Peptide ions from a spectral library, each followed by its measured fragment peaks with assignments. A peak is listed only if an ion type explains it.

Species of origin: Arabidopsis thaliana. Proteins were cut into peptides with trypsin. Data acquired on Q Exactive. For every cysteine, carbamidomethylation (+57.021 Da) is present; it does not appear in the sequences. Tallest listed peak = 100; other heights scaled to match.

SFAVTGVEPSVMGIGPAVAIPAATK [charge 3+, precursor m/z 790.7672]
120.0820 ... 3 imm. F
127.0880 ... 3 int. GP-CO
129.1030 ... 3 y1-H2O
130.0870 ... 2 y1-NH3
141.1030 ... 8 int. PA-CO
143.1190 ... 8 int. AV-CO
147.1130 ... 2 y1
155.0820 ... 9 int. GP
157.0980 ... 2 int. GV
167.0830 ... 2 int. PS-H2O
169.0980 ... 17 int. PA
171.1140 ... 6 int. AV
185.0930 ... 2 int. PS
189.0700 ... 2 int. MG
201.1240 ... 2 int. VT
207.1140 ... 19 a2
226.1200 ... 12 int. GPA
229.1200 ... 2 int. VE
235.1090 ... 29 b2
240.1350 ... 9 int. PAA
248.1610 ... 5 y2
266.1520 ... 3 int. PSV-H2O
268.1670 ... 8 int. IGP
284.1630 ... 6 int. PSV
288.1370 ... 2 b3-H2O
306.1470 ... 42 b3
319.1990 ... 7 y3
325.1890 ... 3 int. GIGP
339.2040 ... 13 int. IGPA
341.1840 ... 3 int. PAAT
377.2220 ... 7 a4
405.2160 ... 8 b4
415.2040 ... 3 int. PSVM
452.2900 ... 6 int. PAVAI
469.2790 ... 6 y5-H2O
469.7890 ... 16 y10²⁺
487.2910 ... 100 y5
506.2650 ... 7 b5
545.2730 ... 8 b6-H2O
563.2850 ... 3 b6
585.3090 ... 3 int. PSVMGI
600.3770 ... 20 y6
644.3380 ... 3 b7-H2O
662.3520 ... 9 b7
671.4130 ... 41 y7
770.4800 ... 23 y8
773.3810 ... 6 b8-H2O
938.5730 ... 41 y10
957.4760 ... 3 b10-H2O
995.5950 ... 42 y11
1056.5370 ... 3 b11-H2O
1074.5480 ... 5 b11
1165.7030 ... 11 y13
1262.6140 ... 3 b13
1296.7330 ... 6 y14
Conf.: firm, 99%

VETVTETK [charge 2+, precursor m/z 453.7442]
129.1030 ... 16 y1-H2O
130.0870 ... 7 y1-NH3
147.1130 ... 13 y1
201.1240 ... 100 a2
203.1030 ... 3 int. ET-CO
213.0880 ... 9 int. ET-H2O
229.1190 ... 41 b2
230.1510 ... 8 y2-H2O
231.0990 ... 13 int. ET
248.1620 ... 46 y2
302.1720 ... 6 a3
312.1560 ... 10 b3-H2O
314.1350 ... 5 int. TET-H2O
330.1670 ... 6 b3
330.6820 ... 2 y6-H2O²⁺
332.1460 ... 8 int. TET
359.1940 ... 14 y3-H2O
377.2050 ... 11 y3
431.2150 ... 7 int. ETVT
444.7390 ... 1 p-H2O²⁺
460.2420 ... 6 y4-H2O
478.2530 ... 53 y4
559.3100 ... 2 y5-H2O
577.3220 ... 17 y5
660.3600 ... 8 y6-H2O
678.3700 ... 88 y6
789.4030 ... 22 y7-H2O
807.4130 ... 34 y7
Conf.: firm, 99%

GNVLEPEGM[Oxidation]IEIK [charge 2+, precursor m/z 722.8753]
129.1030 ... 33 y1-H2O
130.0870 ... 17 y1-NH3
147.1140 ... 23 y1
155.0460 ... 5 b2-NH3
172.0730 ... 88 b2
243.1480 ... 24 a3
260.1990 ... 9 y2
271.1420 ... 85 b3
342.2070 ... 4 int. VLE
356.2310 ... 5 a4
367.2000 ... 3 b4-NH3
384.2270 ... 5 b4
431.1610 ... 11 int. PEGM[Oxidation]
466.7440 ... 11 y8²⁺
485.2740 ... 12 a5
496.2430 ... 5 b5-NH3
502.3290 ... 5 y4
513.2700 ... 11 b5
673.2920 ... 19 int. PEGM[Oxidation]IE
706.3810 ... 10 y6
868.4810 ... 77 y8-CH4SO
932.4820 ... 100 y8
1061.5270 ... 17 y9
1174.6060 ... 9 y10
1175.6071 ... 10 y10 iso1
Conf.: firm, 99%